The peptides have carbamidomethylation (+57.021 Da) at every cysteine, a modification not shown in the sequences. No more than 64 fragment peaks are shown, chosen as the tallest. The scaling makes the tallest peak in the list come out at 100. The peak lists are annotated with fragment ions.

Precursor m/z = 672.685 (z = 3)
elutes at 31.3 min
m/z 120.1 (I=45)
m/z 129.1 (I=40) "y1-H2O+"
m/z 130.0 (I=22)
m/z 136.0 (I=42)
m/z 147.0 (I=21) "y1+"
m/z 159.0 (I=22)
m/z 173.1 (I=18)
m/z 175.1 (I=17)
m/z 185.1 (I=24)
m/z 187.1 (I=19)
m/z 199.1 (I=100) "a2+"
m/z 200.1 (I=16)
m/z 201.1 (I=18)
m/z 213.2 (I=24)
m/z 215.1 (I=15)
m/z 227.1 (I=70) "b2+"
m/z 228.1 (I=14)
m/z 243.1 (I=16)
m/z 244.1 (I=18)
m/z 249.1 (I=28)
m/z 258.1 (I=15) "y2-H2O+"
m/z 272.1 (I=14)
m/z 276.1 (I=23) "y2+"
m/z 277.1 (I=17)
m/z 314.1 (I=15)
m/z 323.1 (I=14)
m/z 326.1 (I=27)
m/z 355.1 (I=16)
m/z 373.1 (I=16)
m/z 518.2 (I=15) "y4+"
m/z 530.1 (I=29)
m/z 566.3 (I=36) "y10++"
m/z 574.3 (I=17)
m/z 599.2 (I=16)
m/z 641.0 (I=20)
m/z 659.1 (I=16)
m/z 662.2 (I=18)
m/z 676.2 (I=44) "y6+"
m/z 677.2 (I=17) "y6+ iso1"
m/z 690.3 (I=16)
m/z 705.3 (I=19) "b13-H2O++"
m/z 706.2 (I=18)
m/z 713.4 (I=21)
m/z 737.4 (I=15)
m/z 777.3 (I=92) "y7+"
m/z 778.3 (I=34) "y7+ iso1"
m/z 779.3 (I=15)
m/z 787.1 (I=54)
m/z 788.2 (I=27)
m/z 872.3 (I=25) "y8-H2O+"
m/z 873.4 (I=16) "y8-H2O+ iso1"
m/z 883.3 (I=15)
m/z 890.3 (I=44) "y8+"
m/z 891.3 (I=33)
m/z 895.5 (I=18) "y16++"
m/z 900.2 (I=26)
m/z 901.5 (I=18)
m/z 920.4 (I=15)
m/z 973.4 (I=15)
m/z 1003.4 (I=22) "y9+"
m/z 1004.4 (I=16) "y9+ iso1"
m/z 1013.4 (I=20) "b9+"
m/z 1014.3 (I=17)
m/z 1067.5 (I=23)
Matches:
1) LLPDTTDEQLLTSALEEK (prob. 0.99)
Explained intensity: 43% | Backbone bonds with an ion: 9 of 17 | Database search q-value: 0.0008 | Source protein: 205 kDa microtubule-associated protein (Map205, P23226) | Residues: 716-733 | Neutral mass: 2015.033 Da | Residues the ladder does not order: P3-E8, S13-A14, L15-E16

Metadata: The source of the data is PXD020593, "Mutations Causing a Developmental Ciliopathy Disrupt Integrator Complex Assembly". The study covers Drosophila melanogaster and Homo sapiens. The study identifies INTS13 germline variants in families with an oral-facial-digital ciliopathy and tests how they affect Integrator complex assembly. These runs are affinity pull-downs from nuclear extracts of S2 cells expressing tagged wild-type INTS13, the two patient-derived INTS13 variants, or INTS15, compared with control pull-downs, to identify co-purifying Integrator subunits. Sample conditions: strain: S2. Proteins were digested with trypsin. Source instrument: Orbitrap Fusion. Expect fragment mass errors of up to 0.5 m/z.